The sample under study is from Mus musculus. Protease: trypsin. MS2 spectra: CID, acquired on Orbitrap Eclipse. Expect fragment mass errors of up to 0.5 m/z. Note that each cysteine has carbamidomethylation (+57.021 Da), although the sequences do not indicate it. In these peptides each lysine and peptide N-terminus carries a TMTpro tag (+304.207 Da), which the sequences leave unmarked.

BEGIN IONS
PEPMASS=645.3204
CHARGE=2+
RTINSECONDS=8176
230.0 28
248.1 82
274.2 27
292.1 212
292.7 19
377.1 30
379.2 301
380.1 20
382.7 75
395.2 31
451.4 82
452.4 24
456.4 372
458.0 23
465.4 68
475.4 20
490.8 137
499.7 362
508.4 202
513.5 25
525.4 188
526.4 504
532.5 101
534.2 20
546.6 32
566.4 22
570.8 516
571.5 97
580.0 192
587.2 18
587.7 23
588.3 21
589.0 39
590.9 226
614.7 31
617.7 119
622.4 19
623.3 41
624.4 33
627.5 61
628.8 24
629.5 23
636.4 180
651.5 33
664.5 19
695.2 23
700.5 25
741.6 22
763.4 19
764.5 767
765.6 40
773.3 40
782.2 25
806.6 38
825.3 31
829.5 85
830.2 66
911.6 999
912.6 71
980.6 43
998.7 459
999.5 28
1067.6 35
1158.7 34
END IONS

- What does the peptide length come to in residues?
  It contains 7 residues.

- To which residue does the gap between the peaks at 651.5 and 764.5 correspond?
  It works out to 113.0, which fits leucine or isoleucine (L/I) (residue mass 113.1).

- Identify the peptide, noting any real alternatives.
  CWIFSCL
Probability correct: 99%
Other possibilities: none

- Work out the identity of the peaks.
  274.2 [y2-18], 292.1 [y2], 379.2 [y3], 380.1 [y3 13C], 465.4 [b1], 508.4 [y4-18], 526.4 [y4], 623.3 [a2], 636.4 [precursor-18^2], 651.5 [b2], 764.5 [b3], 765.6 [b3 13C], 911.6 [b4], 912.6 [b4 13C], 980.6 [b5-18], 998.7 [b5], 999.5 [b5 13C], 1158.7 [b6]